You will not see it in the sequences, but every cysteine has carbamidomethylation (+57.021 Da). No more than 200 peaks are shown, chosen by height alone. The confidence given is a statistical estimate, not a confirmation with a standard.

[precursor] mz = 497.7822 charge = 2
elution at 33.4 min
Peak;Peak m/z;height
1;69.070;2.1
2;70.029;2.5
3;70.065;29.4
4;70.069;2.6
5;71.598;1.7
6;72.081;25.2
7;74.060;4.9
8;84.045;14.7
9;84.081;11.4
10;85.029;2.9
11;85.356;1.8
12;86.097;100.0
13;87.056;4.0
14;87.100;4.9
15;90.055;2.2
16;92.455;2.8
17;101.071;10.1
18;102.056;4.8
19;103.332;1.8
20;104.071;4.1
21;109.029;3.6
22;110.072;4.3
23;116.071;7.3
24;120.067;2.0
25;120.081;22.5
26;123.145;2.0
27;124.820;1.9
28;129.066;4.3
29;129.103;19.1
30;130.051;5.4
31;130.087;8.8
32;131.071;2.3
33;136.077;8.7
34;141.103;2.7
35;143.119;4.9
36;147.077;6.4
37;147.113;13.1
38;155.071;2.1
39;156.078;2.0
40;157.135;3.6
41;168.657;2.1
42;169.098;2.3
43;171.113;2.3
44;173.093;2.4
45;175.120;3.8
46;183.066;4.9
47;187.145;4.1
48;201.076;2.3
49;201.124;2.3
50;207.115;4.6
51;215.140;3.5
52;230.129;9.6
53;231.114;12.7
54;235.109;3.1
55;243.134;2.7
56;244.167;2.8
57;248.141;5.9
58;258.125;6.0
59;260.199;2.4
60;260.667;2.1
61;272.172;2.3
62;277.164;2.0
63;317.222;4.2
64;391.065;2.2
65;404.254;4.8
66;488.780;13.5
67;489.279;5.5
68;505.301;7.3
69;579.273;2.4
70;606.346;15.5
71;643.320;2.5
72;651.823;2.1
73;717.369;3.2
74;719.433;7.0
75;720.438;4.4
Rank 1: QFLTTSGLK
P(correct): 0.99
PTMs: none; Formula: C45H75N11O14; Calculated monoisotopic mass: 993.5495 Da; Mass error: +0.4 ppm; Share of listed intensity explained: 58%; Bond coverage: 7 of 8; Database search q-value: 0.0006; Neutral mass: 993.550 Da; Stretches of unproven order: Q1-F2
Interpreted peaks:
74.060: Imm-T
84.045: Imm-Q-NH3
84.081: Imm-K-NH3
86.097: Imm-L/I
87.100: Imm-L/I+i
101.071: a1
120.081: Imm-F
129.103: y1-H2O
130.087: y1-NH3
143.119: int(GL-CO)
147.113: y1
171.113: int(GL)
187.145: int(LT-CO)
215.140: int(LT)
248.141: a2
258.125: b2-H2O
260.199: y2
317.222: y3
404.254: y4
488.780: precursor-H2O²⁺
489.279: precursor-H2O²⁺+i
505.301: y5
606.346: y6
717.369: b7-H2O
719.433: y7
720.438: y7+i

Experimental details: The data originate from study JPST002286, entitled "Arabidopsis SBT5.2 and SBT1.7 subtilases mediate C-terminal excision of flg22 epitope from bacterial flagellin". Apoplastic fluid or o-chlorophenol-extracted culture medium proteins (or gel pieces) reduced with TCEP, alkylated, Lys-C/trypsin digested, C18 desalted; flagellin digests extracted without trypsin. Nano-LC C18, Q Exactive DDA, HCD top10. For digestion, trypsin was used. Mass spectrometer: Q Exactive. Fragmentation method: HCD.